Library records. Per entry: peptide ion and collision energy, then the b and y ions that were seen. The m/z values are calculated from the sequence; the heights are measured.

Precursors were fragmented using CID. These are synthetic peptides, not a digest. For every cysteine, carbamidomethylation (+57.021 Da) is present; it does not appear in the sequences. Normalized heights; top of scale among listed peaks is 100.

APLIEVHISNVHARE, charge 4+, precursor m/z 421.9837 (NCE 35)
- 169.097 4 "b2"
- 354.853 4 "y9^3"
- 380.721 9 "b7^2"
- 387.876 25 "y10^3"
- 406.704 4 "y7^2"
- 430.890 4 "y11^3"
- 463.246 5 "y8^2"
- 468.585 28 "y12^3"
- 506.279 100 "y13^3"
- 524.308 4 "b5"
- 531.776 4 "y9^2"
- 538.630 42 "y14^3"
- 581.310 4 "y10^2"
- 645.831 7 "y11^2"
- 702.373 2 "y12^2"

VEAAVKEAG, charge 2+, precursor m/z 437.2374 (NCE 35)
- 147.076 2 "y2"
- 202.611 2 "y4^2"
- 229.118 51 "b2"
- 300.155 13 "b3"
- 323.182 1 "y7^2"
- 371.193 11 "b4"
- 387.703 2 "y8^2"
- 399.721 17 "b8^2"
- 404.214 16 "y4"
- 470.261 11 "b5"
- 503.282 19 "y5"
- 574.320 18 "y6"
- 598.356 1 "b6"
- 645.357 100 "y7"
- 727.398 5 "b7"
- 774.399 4 "y8"
- 798.436 2 "b8"

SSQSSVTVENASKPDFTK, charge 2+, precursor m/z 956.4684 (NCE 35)
- 303.130 1 "b3"
- 390.162 4 "b4"
- 395.229 22 "y3"
- 477.194 3 "b5"
- 504.261 2 "y9^2"
- 510.256 3 "y4"
- 576.262 3 "b6"
- 607.309 97 "y5"
- 618.317 1 "y11^2"
- 653.318 1 "b13^2"
- 668.841 2 "y12^2"
- 677.310 5 "b7"
- 701.844 2 "b14^2"
- 718.375 7 "y13^2"
- 735.404 19 "y6"
- 759.358 2 "b15^2"
- 761.891 12 "y14^2"
- 776.378 5 "b8"
- 805.407 17 "y15^2"
- 822.436 30 "y7"
- 869.436 15 "y16^2"
- 883.416 2 "b17^2"
- 893.473 23 "y8"
- 905.421 5 "b9"
- 912.952 7 "y17^2"
- 1007.516 49 "y9"
- 1019.464 4 "b10"
- 1090.501 19 "b11"
- 1136.558 83 "y10"
- 1177.533 8 "b12"
- 1235.627 43 "y11"
- 1305.628 17 "b13"
- 1336.674 100 "y12"
- 1435.743 18 "y13"
- 1517.708 31 "b15"
- 1522.775 10 "y14"
- 1609.807 8 "y15"
- 1664.776 5 "b16"
- 1765.824 4 "b17"

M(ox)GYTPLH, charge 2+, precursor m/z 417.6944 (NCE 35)
- 156.077 33 "y1"
- 205.064 23 "b2"
- 269.161 6 "y2"
- 315.666 4 "y5^2"
- 344.177 1 "y6^2"
- 366.214 70 "y3"
- 368.127 69 "b3"
- 467.261 100 "y4"
- 469.175 19 "b4"
- 630.325 32 "y5"
- 679.312 15 "b6"
- 687.346 23 "y6"

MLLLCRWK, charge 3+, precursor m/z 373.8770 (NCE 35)
- 245.132 11 "b2"
- 358.216 47 "b3"
- 381.708 7 "y5^2"
- 438.250 36 "y6^2"
- 494.792 100 "y7^2"
- 649.324 2 "y4"